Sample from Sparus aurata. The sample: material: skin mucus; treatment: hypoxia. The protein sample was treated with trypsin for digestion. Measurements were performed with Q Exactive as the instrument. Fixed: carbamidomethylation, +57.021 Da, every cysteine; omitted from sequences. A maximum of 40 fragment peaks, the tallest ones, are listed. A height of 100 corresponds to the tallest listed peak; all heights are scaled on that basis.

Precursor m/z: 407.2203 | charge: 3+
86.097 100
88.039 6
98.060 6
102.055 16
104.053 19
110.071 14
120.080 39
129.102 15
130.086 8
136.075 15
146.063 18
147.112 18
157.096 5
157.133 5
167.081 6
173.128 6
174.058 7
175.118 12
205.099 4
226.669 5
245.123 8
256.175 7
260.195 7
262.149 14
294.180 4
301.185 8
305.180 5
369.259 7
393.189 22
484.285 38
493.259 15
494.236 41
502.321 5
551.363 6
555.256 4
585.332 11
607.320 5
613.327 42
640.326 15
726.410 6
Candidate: RVLDELTMSR (prob. 99%)
Modified residues: none | Calculated monoisotopic mass: 1218.6391 Da | Explained intensity: 66% | From protein: Keratin, type I cytoskeletal 13-like (LOC115575999, A0A671WEC4) | Location: 207-216 | Protein's organism: Sparus aurata
Peaks accounted for:
175.118,y1
262.149,y2
393.189,y3
494.236,y4
607.320,y5
256.175,b2
369.259,b3
484.285,b4
613.327,b5
726.410,b6
245.123,y2-NH3
120.080,b2-NH3²⁺
585.332,a5
86.097,immonium L/I
88.039,immonium D
102.055,immonium E
104.053,immonium M